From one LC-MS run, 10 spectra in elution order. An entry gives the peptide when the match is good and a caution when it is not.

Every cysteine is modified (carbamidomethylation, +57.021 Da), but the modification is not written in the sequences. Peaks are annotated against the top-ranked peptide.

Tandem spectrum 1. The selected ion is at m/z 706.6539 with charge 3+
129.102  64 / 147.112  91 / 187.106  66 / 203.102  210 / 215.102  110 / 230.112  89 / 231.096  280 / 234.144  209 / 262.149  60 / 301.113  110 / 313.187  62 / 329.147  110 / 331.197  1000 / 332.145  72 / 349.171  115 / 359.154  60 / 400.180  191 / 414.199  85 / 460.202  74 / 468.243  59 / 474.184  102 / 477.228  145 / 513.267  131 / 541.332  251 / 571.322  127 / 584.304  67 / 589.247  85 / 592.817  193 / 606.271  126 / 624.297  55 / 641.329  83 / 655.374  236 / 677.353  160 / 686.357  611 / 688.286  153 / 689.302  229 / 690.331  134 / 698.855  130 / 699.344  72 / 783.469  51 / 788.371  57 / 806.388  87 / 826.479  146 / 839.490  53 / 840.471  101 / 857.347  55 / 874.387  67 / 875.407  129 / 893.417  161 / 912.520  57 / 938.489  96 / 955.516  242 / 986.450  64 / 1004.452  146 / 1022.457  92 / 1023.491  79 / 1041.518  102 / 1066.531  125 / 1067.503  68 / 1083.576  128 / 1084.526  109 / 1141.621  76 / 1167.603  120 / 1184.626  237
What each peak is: none
Peptide call: unassigned

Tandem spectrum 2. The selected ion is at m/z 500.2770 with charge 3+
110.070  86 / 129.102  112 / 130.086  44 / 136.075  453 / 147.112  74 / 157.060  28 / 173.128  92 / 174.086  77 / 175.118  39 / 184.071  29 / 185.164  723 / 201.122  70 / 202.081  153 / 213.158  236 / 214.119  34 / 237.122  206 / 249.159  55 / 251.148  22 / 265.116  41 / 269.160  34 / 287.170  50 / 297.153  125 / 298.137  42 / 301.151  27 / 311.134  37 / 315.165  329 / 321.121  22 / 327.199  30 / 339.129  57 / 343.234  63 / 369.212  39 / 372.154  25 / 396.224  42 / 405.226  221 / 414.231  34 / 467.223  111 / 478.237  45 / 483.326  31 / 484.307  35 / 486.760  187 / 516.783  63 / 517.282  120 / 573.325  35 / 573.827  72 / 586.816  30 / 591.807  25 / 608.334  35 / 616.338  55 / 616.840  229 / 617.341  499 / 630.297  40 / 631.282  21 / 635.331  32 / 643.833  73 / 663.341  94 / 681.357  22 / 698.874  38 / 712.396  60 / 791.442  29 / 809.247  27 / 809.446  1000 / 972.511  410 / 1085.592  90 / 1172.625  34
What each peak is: 147.112: y1 +K, 343.234: y3 +PV, 712.396: y7, 809.446: y8 +P, 405.226: y8^2, 972.511: y9 +Y, 486.760: y9^2, 1085.592: y10 +L, 1172.625: y11 +S, 586.816: y11^2, 643.833: y12^2 +N, 213.158: b2 +LV, 327.199: b3 +N, 414.231: b4 +S, 129.102: y1-H2O, 130.086: y1-NH3, 791.442: y8-H2O, 635.331: y12-NH3^2, 396.224: b4-H2O, 185.164: a2, 173.128: int SL-CO, 174.086: int NS-CO, 184.071: int NS-H2O, 201.122: int SL, 202.081: int NS, 214.119: int VN, 297.153: int NSL-H2O, 301.151: int VNS, 315.165: int NSL, 339.129: int PD[Dehydrated]GS, 467.223: int PD[Dehydrated]GSK, 136.075: imm Y
Peptide call: LVNSLYPD[Dehydrated]GSKPVK - 0.50; alternatively LVNSLYPDGS[Dehydrated]KPVK - 0.40
The site of the modification is ambiguous.
Protein match: Transgelin (TAGLN, Q01995)

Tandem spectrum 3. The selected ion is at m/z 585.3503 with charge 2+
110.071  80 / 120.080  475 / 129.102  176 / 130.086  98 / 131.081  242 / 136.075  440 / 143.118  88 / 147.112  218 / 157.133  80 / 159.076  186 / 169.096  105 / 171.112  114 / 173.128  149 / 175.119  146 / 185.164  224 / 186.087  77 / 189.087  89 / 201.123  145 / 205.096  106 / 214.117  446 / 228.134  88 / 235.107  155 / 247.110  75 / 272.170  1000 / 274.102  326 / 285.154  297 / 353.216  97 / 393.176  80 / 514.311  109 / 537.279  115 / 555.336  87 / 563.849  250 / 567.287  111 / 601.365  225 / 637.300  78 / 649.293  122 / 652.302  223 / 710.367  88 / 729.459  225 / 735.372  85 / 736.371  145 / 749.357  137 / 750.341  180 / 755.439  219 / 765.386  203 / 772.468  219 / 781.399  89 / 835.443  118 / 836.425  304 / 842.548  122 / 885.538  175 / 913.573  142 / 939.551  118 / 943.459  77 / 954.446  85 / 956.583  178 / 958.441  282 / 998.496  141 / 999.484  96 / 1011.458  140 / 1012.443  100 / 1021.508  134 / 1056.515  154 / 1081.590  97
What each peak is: 147.112: y1 +K, 601.365: y5, 772.468: y6 +K[Carbamyl], 956.583: y8 +AL, 214.117: b2 +VN, 285.154: b3 +A, 129.102: y1-H2O, 130.086: y1-NH3, 755.439: y6-NH3, 939.551: y8-NH3
Peptide call: VNALK[Carbamyl]NLQVK - 0.90
Calculated mass: 1168.6928 Da | Precursor mass error: -5.8 ppm | Protein match: Nucleosome assembly protein 1-like 1 (NAP1L1, P55209)

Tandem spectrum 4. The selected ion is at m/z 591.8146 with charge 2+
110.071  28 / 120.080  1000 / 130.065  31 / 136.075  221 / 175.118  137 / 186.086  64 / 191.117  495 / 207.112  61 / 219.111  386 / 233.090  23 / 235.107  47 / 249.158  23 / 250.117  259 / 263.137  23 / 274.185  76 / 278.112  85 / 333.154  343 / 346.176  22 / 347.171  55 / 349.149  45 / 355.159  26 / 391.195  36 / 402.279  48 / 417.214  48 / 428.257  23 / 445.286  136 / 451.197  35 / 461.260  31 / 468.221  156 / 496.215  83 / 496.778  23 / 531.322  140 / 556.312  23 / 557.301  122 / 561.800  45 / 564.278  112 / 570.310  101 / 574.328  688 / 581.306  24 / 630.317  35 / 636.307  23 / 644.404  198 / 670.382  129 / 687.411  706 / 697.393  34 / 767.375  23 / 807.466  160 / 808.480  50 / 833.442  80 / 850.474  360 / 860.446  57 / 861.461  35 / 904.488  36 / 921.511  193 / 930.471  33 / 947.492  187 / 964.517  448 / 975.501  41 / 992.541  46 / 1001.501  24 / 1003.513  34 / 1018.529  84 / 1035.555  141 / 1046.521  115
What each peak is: 175.118: y1 +R, 274.185: y2 +V, 445.286: y3 +K[Carbamyl], 574.328: y4 +E, 687.411: y5 +I, 850.474: y6 +Y, 964.517: y7 +N, 1035.555: y8 +A, 219.111: b2 +FA, 333.154: b3 +N, 496.215: b4 +Y, 428.257: y3-NH3, 556.312: y4-H2O, 557.301: y4-NH3, 670.382: y5-NH3, 833.442: y6-NH3, 947.492: y7-NH3, 1018.529: y8-NH3, 191.117: a2, 468.221: a4, 186.086: int AN, 250.117: int NY-CO, 278.112: int NY, 349.149: int ANY, 391.195: int NYI, 120.080: imm F, 136.075: imm Y
Peptide call: FANYIEK[Carbamyl]VR - 0.90
Calculated mass: 1181.6193 Da | Precursor mass error: -3.9 ppm | Protein match: Desmin (DES, P17661)

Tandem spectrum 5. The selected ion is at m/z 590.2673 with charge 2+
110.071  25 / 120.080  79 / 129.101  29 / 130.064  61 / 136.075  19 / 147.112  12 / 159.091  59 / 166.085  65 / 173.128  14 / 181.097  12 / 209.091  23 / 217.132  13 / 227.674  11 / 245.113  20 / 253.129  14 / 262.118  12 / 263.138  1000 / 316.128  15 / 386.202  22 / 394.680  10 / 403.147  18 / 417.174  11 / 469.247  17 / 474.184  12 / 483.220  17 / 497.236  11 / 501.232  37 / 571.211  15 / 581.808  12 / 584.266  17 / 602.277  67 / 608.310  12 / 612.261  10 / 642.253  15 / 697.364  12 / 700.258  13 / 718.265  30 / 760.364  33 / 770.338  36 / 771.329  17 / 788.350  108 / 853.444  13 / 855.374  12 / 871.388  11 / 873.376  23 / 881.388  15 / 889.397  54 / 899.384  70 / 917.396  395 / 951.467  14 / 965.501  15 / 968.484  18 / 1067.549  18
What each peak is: 166.085: y1 +F, 263.138: y2 +P, 386.202: b4, 501.232: b5 +D, 602.277: b6 +T, 788.350: b7 +W, 394.680: b7^2, 917.396: b8 +E, 483.220: b5-H2O, 584.266: b6-H2O, 770.338: b7-H2O, 771.329: b7-NH3, 899.384: b8-H2O, 760.364: a7, 889.397: a8, 316.128: int WE, 403.147: int ADDT, 417.174: int TWE, 120.080: imm F, 159.091: imm W
Peptide call: KAADDTWEPF - 0.99
Calculated mass: 1178.5244 Da | Precursor mass error: -3.7 ppm | Protein match: Transthyretin (TTR, P02766)

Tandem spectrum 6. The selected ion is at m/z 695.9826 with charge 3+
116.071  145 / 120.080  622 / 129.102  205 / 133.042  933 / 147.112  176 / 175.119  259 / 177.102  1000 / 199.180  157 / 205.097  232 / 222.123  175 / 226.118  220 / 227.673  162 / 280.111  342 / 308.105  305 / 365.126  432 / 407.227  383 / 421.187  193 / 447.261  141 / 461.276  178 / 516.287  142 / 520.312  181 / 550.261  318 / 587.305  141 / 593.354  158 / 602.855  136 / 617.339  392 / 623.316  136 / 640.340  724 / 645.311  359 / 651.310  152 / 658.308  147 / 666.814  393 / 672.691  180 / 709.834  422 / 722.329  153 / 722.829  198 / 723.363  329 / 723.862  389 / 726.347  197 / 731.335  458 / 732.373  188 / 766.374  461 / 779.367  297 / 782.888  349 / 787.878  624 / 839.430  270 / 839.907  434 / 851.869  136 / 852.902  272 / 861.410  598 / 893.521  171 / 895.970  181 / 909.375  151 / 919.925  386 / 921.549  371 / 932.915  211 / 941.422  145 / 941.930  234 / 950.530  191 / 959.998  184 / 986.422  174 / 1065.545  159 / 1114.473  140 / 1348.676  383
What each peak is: 175.119: y1 +R, 516.287: y5, 617.339: y6 +T, 666.814: y11^2, 731.335: y12^2 +E, 787.878: y13^2 +L, 861.410: y14^2 +F, 941.422: y15^2 +C, 205.097: b2 +GF, 365.126: b3 +C, 658.308: y11-NH3^2, 722.329: y12-H2O^2, 722.829: y12-NH3^2, 779.367: y13-NH3^2, 852.902: y14-NH3^2, 932.915: y15-NH3^2, 177.102: a2, 421.187: int CFL, 120.080: imm F, 133.042: imm C(cam), 941.930: y15^2 13C
Peptide call: GFCFLEYEDHK[Carbamyl]TAAQAR - 0.60

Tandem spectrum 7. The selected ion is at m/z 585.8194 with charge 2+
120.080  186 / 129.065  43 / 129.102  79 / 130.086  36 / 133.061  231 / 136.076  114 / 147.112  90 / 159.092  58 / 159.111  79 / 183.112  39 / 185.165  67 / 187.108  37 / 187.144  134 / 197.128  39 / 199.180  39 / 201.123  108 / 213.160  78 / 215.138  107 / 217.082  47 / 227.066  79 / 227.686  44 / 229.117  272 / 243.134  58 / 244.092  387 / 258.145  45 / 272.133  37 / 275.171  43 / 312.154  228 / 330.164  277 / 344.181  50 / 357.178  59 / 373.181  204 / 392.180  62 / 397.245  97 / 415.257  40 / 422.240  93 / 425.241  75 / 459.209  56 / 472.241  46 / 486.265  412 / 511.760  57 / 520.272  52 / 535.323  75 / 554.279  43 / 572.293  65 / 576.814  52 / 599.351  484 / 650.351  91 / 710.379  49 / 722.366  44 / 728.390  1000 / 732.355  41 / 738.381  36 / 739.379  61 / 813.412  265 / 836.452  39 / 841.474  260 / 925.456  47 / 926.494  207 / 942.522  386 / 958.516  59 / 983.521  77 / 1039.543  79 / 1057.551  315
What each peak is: 272.133: y2 +D[Dehydrated]R, 373.181: y3 +T, 486.265: y4 +I, 599.351: y5 +I, 728.390: y6 +E, 841.474: y7 +I, 942.522: y8 +T, 1057.551: y9 +D, 229.117: b2 +ID, 330.164: b3 +T, 572.293: b5 +IE, 710.379: y6-H2O, 1039.543: y9-H2O, 520.272: y9-H2O^2, 312.154: b3-H2O, 425.241: b4-H2O, 554.279: b5-H2O, 201.123: a2, 576.814: prec-H2O^2, 187.144: int TI-CO, 197.128: int TI-H2O, 215.138: int TI, 217.082: int DT, 243.134: int IE, 344.181: int TIE, 459.209: int DTIE
Peptide call: IDTIEIITD[Dehydrated]R - 0.70; alternatively IDTIEIIT[Dehydrated]DR - 0.20
The site of the modification is ambiguous.
Protein match: Heterogeneous nuclear ribonucleoproteins A2/B1 (HNRNPA2B1, P22626)

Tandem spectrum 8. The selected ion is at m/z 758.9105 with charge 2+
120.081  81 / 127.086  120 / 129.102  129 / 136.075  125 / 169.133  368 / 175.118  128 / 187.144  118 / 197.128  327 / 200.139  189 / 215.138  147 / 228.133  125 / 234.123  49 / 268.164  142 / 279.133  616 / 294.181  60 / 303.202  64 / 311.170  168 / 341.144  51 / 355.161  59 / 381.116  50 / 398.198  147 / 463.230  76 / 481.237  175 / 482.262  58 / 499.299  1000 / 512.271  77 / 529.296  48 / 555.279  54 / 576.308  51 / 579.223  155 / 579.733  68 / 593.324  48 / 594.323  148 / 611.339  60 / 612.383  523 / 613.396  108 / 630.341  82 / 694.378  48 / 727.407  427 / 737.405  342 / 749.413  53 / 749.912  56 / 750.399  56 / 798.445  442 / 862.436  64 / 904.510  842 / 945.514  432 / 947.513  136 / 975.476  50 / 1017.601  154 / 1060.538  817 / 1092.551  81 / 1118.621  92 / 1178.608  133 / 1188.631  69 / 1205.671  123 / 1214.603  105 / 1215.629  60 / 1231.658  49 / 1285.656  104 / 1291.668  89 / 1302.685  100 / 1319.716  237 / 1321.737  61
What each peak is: 175.118: y1 +R, 499.299: y4 +PNL, 612.383: y5 +I, 727.407: y6 +D, 798.445: y7 +A, 945.514: y8 +F, 1060.538: y9 +D, 1231.658: y10 +K[Carbamyl], 1302.685: y11 +A, 215.138: b2 +LT, 1214.603: y10-NH3, 1285.656: y11-NH3, 197.128: b2-H2O, 268.164: b3-H2O, 555.279: b5-NH3, 187.144: a2, 749.912: prec-H2O^2, 750.399: prec-NH3^2, 200.139: int NL-CO, 228.133: int NL, 120.081: imm F
Peptide call: LTAK[Carbamyl]DFADIPNLR - 0.90
Calculated mass: 1515.8045 Da | Precursor mass error: +1.3 ppm | Protein match: Mimecan (OGN, P20774)

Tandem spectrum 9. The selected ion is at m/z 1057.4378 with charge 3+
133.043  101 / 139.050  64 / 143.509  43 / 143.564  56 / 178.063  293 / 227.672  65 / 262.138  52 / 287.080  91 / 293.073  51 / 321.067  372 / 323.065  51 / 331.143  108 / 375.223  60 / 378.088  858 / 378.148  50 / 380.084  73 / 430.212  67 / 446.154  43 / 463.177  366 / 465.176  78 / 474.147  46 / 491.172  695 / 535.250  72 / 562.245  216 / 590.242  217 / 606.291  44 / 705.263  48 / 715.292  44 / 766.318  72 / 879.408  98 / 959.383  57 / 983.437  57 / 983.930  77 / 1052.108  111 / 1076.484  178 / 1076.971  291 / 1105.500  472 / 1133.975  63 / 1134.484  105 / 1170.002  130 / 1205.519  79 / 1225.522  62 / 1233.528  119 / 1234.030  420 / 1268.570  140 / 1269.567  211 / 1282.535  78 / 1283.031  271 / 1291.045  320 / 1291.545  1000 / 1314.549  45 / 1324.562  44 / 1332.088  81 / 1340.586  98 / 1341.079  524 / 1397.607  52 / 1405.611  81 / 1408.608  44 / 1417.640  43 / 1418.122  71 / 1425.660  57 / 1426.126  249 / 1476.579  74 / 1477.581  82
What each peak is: 262.138: y2 +DK, 375.223: y3 +L, 535.250: y4 +C, 606.291: y5 +A, 766.318: y6 +C, 879.408: y7 +L, 1105.500: y9 +PE, 1268.570: y10 +Y, 1405.611: y11 +H, 983.930: y16^2, 1076.971: y17^2 +W, 1134.484: y18^2 +D, 1170.002: y19^2 +A, 1205.519: y20^2 +A, 1234.030: y21^2 +G, 1291.045: y22^2 +N, 1340.586: y23^2 +V, 1425.660: y25^2 +GL, 321.067: b2 +CC, 378.088: b3 +G, 491.172: b4 +L, 590.242: b5 +V, 1283.031: b22^2, 1225.522: y21-NH3^2, 1282.535: y22-NH3^2, 1332.088: y23-NH3^2, 133.043: a1, 293.073: a2, 463.177: a4, 562.245: a5, 331.143: int CGL, 430.212: int CGLV, 1269.567: y10 13C
Peptide call: CCGLVNGAADWGN[Deamidated]NFQHYPELCACLDK - 0.40; alternatively CCGLVNGAADWGNN[Deamidated]FQHYPELCACLDK - 0.40; alternatively CCGLVN[Deamidated]GAADWGNNFQHYPELCACLDK - 0.05
The site of the modification is ambiguous.
Protein match: Tetraspanin-8 (TSPAN8, P19075)

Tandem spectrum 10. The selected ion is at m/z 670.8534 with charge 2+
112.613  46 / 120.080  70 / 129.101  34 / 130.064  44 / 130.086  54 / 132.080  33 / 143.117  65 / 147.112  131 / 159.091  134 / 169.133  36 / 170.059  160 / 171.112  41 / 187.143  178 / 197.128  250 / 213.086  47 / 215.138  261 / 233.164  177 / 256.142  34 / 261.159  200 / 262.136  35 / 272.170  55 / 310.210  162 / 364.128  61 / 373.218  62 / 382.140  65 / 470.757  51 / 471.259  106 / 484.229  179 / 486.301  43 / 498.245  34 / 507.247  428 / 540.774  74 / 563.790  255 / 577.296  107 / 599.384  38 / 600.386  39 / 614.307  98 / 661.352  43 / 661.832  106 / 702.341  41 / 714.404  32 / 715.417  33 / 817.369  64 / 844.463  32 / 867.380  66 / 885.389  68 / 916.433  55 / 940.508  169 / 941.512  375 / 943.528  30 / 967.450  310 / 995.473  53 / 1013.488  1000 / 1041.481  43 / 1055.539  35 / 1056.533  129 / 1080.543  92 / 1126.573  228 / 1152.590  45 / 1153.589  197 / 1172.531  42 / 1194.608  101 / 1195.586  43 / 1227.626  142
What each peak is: 147.112: y1 +K, 262.136: y2 +D, 817.369: y7, 916.433: y8 +V, 1013.488: y9 +P, 507.247: y9^2, 1126.573: y10 +L, 563.790: y10^2, 1227.626: y11 +T, 614.307: y11^2, 215.138: b2 +IT, 661.352: b6, 1194.608: b11, 129.101: y1-H2O, 130.086: y1-NH3, 995.473: y9-H2O, 498.245: y9-H2O^2, 197.128: b2-H2O, 310.210: b3-H2O, 187.143: a2, 120.080: imm F
Peptide call: ITLPVDFVTADK with a sodium ion in place of a proton (+21.982 Da) (unlocalised) - 0.90
Protein match: Phosphoglycerate kinase 1 (PGK1, P00558)

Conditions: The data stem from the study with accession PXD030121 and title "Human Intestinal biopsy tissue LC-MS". Taxon: Homo sapiens. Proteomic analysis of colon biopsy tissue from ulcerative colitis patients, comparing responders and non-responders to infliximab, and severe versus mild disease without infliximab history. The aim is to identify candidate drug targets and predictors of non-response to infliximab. Biopsy ground in liquid nitrogen, TCA/acetone precipitation, urea solubilisation, reduction/alkylation, trypsin digestion; EASY-nLC 1200 nanoflow LC, Orbitrap Exploris 480, label-free. The sample: material: colon biopsy tissue; clinical group: severe ulcerative colitis; treatment: none (no infliximab history). Proteins were proteolysed with trypsin. Mass spectrometer: Orbitrap Exploris 480. Fragmentation method: HCD.